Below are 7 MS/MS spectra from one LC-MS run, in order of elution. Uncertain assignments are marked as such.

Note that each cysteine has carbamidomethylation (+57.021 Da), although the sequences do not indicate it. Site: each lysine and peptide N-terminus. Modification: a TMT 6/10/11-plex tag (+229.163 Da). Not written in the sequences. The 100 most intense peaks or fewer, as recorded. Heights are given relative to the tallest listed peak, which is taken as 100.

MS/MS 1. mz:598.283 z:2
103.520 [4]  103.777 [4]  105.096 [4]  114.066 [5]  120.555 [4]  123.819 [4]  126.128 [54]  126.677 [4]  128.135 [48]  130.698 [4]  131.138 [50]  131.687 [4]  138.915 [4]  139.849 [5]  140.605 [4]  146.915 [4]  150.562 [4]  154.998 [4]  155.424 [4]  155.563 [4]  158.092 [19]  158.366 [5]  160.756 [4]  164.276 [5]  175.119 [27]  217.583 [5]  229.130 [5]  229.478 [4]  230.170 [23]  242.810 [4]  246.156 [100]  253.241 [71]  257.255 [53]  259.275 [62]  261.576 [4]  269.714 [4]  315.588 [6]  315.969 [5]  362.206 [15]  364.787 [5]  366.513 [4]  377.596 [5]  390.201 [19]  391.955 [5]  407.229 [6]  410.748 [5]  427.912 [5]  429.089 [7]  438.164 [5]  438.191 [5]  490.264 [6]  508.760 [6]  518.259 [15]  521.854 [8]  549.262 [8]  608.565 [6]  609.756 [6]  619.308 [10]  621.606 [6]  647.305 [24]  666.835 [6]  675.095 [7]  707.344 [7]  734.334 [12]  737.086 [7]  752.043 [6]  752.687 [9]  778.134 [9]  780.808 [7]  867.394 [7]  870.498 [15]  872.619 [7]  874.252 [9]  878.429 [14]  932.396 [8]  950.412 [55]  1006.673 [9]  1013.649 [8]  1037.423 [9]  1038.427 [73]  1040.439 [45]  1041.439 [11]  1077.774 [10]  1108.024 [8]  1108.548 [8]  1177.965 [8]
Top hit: CQESTDAR 75%
Peak annotations: y1 175.119 | y2 246.156 | y5 549.262 | b1 390.201 | b2 518.259 | b3 647.305 | b4 734.334 | b6 950.412 | y1-NH3 158.092 | y2-NH3 229.130 | b6-H2O 932.396 | a1 362.206 | a2 490.264 | a3 619.308 | tag ion 230.170 | reporter ion 126.128 | reporter ion 128.135 | reporter ion 131.138

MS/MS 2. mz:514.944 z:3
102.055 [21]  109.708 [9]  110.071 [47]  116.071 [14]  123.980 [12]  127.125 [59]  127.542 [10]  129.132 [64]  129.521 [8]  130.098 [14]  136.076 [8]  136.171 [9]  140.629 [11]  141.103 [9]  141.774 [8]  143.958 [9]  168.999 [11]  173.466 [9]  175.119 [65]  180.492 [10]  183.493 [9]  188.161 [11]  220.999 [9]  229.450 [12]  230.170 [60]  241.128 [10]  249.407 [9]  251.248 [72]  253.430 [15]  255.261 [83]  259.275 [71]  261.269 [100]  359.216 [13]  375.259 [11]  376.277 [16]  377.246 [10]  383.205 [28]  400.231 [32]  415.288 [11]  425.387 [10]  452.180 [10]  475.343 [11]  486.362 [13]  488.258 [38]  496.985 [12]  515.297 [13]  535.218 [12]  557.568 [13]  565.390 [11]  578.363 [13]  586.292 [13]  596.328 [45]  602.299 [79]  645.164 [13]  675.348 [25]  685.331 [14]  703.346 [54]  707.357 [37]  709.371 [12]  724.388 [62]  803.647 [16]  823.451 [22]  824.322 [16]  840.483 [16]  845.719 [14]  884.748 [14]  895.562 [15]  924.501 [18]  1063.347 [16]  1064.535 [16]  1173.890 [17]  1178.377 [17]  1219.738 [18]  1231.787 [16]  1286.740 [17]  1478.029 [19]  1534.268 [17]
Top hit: EENTVQGRPQR 90%
Explained intensity: 40%
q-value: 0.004
Residues the ladder does not order: V5-R8, P9-Q10
Peak annotations: y1 175.119 | y3 400.231 | y7 840.483 | b1 359.216 | b2 488.258 | b3 602.299 | b4 703.346 | y3-NH3 383.205 | y5-NH3 596.328 | y6-NH3 724.388 | y7-NH3 823.451 | y8-NH3 924.501 | b4-H2O 685.331 | a4 675.348 | Imm-E 102.055 | tag ion 230.170 | reporter ion 127.125 | reporter ion 129.132

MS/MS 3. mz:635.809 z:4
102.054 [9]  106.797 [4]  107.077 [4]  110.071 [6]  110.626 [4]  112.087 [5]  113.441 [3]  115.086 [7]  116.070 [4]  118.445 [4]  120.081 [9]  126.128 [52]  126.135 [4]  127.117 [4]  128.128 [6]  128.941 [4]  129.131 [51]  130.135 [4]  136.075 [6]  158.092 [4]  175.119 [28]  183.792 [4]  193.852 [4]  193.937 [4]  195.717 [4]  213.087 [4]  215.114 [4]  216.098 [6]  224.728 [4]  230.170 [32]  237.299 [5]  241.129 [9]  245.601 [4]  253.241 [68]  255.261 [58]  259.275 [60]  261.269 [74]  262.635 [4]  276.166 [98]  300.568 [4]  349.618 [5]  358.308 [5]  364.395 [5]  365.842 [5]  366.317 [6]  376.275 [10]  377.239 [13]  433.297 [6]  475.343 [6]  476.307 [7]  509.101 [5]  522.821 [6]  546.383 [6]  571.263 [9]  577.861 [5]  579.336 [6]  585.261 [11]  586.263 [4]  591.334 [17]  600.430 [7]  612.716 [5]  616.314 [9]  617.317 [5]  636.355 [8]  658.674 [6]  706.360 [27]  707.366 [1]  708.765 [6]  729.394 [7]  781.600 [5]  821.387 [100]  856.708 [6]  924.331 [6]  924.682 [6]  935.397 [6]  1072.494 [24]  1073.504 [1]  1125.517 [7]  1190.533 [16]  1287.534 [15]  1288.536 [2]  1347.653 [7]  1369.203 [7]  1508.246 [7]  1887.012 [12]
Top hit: FVDDDTRDPDEEEKDTR 98%
Explained intensity: 42%
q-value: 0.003
Residues the ladder does not order: T6-D8, P9-D15
Peak annotations: y1 175.119 | y2 276.166 | y9 1347.653 | b1 377.239 | b2 476.307 | b3 591.334 | b4 706.360 | b5 821.387 | y1-NH3 158.092 | Imm-E 102.054 | Imm-R-NH3 112.087 | Imm-F 120.081 | tag ion 230.170 | reporter ion 126.128 | reporter ion 126.135 | reporter ion 128.128 | reporter ion 129.131 | reporter ion 130.135 | b4 iso1 707.366

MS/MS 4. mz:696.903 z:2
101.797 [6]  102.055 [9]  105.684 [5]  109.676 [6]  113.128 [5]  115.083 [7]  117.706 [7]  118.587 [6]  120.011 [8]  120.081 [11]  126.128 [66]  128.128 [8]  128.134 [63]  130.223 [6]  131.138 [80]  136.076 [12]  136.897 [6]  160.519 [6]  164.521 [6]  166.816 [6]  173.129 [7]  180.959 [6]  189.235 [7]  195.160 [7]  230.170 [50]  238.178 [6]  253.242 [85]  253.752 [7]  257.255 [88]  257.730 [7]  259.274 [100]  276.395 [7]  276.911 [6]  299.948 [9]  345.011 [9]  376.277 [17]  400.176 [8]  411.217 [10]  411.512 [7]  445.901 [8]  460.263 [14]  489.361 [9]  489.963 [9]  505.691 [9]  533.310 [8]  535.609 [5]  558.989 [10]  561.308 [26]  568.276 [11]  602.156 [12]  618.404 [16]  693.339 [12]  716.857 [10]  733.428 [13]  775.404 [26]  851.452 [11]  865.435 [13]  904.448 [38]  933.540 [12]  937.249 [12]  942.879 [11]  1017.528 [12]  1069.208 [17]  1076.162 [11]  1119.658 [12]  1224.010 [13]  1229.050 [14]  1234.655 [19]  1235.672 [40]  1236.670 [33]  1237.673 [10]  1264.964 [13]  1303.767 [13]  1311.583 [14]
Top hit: TETVDELK 85%
Explained intensity: 36%
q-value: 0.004
Residues the ladder does not order: T1-E2
Peak annotations: y1 376.277 | y2 489.361 | y3 618.404 | y4 733.428 | y6 933.540 | b2 460.263 | b3 561.308 | b5 775.404 | b6 904.448 | b7 1017.528 | a3 533.310 | Imm-E 102.055 | tag ion 230.170 | reporter ion 126.128 | reporter ion 128.128 | reporter ion 128.134 | reporter ion 131.138

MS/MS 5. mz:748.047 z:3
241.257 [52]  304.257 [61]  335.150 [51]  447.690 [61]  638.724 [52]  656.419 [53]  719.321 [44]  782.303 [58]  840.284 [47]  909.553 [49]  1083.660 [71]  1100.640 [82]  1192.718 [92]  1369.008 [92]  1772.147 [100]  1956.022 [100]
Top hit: LALELNEPEEGVAPTDCR 60%
Peak annotations: y2 335.150 | y6 719.321 | b4 656.419

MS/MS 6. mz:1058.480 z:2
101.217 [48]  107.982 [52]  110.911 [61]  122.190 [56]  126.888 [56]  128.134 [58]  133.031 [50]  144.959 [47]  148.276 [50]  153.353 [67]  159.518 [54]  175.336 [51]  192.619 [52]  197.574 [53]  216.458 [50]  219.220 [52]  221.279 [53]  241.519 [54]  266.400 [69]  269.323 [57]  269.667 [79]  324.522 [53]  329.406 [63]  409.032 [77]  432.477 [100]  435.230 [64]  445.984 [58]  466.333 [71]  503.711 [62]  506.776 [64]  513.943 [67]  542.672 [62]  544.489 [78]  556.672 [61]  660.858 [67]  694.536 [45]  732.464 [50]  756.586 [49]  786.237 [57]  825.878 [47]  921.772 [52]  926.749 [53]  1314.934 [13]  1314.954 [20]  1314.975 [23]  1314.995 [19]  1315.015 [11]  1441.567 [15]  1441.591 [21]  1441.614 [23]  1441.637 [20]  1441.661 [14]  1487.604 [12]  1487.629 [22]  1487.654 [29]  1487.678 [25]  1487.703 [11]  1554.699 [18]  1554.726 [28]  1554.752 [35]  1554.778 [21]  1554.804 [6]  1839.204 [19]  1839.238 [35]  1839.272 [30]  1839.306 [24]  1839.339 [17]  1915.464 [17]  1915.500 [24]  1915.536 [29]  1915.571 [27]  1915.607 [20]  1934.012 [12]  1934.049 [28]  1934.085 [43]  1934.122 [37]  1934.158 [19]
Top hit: NIDGYSNDYTDQYYR 50%
Peak annotations: y11 1487.604 | b11 1487.654 | reporter ion 128.134

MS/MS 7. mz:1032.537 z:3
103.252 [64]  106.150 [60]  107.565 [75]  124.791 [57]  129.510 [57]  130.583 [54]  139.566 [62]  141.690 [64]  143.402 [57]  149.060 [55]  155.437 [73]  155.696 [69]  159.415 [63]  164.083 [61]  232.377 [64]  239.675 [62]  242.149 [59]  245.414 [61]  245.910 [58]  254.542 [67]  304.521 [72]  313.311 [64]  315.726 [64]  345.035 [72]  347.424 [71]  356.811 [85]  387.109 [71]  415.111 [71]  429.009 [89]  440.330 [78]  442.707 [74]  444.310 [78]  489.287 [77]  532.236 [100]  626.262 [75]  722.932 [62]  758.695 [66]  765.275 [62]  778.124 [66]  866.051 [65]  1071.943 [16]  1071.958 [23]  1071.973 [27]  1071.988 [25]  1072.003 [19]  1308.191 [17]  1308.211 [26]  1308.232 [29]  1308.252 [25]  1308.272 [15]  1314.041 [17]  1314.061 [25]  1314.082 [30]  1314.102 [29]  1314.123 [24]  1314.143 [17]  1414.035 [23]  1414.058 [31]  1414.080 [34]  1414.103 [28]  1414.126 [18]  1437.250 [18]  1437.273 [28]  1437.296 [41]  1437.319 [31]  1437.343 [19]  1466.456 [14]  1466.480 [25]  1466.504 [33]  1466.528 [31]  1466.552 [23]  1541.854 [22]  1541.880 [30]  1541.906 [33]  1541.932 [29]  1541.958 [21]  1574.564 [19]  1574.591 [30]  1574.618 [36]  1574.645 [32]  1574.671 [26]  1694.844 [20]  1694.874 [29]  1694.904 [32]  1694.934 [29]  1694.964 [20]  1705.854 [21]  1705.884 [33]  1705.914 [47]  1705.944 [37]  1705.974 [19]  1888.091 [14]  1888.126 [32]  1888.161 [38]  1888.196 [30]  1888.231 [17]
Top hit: unknown

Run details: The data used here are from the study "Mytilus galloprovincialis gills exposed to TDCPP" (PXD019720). This sample is of Mytilus galloprovincialis origin. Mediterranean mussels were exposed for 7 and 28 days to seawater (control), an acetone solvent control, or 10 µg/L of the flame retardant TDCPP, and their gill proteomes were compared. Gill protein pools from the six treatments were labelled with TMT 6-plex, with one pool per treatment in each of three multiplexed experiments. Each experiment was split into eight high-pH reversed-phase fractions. Recorded for this sample: run type: fraction series; material: gills; mixed conditions: control, solvent control (acetone) and TDCPP 10 µg/L at 7 and 28 days; extract: high pH reversed-phase peptide fraction; fraction: fraction 1. The proteins underwent trypsin digestion. The instrument was LTQ Orbitrap Elite.